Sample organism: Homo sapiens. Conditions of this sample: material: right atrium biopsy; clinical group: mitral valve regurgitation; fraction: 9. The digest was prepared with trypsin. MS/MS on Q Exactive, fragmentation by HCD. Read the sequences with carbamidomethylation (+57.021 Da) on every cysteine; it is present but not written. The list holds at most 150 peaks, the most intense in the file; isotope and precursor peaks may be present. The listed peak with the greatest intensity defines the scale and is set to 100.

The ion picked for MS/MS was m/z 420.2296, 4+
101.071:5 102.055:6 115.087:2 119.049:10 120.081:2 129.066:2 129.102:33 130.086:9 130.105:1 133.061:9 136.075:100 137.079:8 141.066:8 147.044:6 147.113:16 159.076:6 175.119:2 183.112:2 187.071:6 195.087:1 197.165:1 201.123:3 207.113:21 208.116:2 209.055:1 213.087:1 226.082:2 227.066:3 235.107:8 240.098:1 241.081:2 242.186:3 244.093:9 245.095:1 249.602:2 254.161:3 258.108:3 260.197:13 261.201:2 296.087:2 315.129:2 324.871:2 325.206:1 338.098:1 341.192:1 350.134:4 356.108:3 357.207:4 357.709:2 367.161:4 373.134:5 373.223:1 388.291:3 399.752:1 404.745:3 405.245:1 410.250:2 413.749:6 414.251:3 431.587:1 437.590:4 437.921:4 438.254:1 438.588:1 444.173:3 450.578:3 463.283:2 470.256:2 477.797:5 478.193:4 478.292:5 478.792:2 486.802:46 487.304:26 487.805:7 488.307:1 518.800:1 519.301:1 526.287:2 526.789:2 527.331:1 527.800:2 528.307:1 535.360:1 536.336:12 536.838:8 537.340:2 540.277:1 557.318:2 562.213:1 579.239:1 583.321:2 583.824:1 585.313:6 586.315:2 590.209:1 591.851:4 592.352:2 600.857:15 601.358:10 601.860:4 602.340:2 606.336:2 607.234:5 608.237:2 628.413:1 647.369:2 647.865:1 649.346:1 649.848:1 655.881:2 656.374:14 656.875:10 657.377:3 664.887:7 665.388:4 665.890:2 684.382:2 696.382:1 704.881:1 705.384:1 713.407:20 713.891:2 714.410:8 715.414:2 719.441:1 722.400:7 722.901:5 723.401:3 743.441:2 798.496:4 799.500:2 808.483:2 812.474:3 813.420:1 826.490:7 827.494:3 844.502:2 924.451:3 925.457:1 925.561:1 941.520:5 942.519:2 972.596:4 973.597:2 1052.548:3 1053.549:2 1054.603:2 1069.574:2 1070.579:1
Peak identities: y1 = 147.113 | y2 = 260.197 | y3 = 388.291 | y4 = 535.360 | y6 = 719.441 | y8 = 972.596 | y8²⁺ = 486.802 | y8³⁺ = 324.871 | y9²⁺ = 536.336 | y10²⁺ = 600.857 | y11²⁺ = 664.887 | y12²⁺ = 722.400 | b2 = 235.107 | b3 = 350.134 | b4 = 478.193 | b5 = 607.234 | y1-H2O = 129.102 | y1-NH3 = 130.086 | y2-H2O = 242.186 | y8-H2O²⁺ = 477.797 | y8-NH3²⁺ = 478.292 | y9-H2O²⁺ = 527.331 | y10-H2O²⁺ = 591.851 | y11-H2O²⁺ = 655.881 | y11-NH3²⁺ = 656.374 | y12-NH3²⁺ = 713.891 | b5-NH3 = 590.209 | a2 = 207.113 | a5 = 579.239 | internal-AD-CO = 159.076 | internal-AD = 187.071 | internal-QE-H2O = 240.098 | internal-DQ = 244.093 | internal-PR = 254.161 | internal-QE = 258.108 | internal-ADQ = 315.129 | internal-PRS = 341.192 | internal-DQE = 373.134 | internal-PFK = 373.223 | internal-ADQE = 444.173 | internal-PRSPF = 585.313 | internal-PRSPFK = 713.407 | immonium Q = 101.071 | immonium E = 102.055 | immonium F = 120.081 | immonium Y = 136.075 | y1-H2O 13C = 130.105 | immonium Y 13C = 137.079 | a2 13C = 208.116 | internal-DQ 13C = 245.095 | y2 13C = 261.201 | y8³⁺ 13C = 325.206 | y8-NH3²⁺ 13C = 478.792 | y8²⁺ 13C = 487.304 | y8²⁺ 13C2 = 487.805 | y8²⁺ 13C3 = 488.307 | y9²⁺ 13C = 536.838 | y9²⁺ 13C2 = 537.340 | internal-PRSPF 13C = 586.315 | y10-H2O²⁺ 13C = 592.352 | y10²⁺ 13C = 601.358 | y10²⁺ 13C2 = 601.860 | b5 13C = 608.237 | y11-NH3²⁺ 13C = 656.875 | y11-NH3²⁺ 13C2 = 657.377 | y11²⁺ 13C = 665.388 | y11²⁺ 13C2 = 665.890 | internal-PRSPFK 13C = 714.410 | internal-PRSPFK 13C2 = 715.414 | y12²⁺ 13C = 722.901 | y12²⁺ 13C2 = 723.401 | y8 13C = 973.597
Interpretation: YADQEVPRSPFKIK, probability 99%
Mods: none; Chemical formula: C77H120N20O22; Calculated mass: 1676.8886 Da; Mass error: +0.4 ppm; Backbone bonds with an ion: 10 of 13; Source protein: Filamin-C (FLNC, Q14315); Organism: Homo sapiens; Order not shown by the fragments: Y1-A2, P7-R8, S9-P10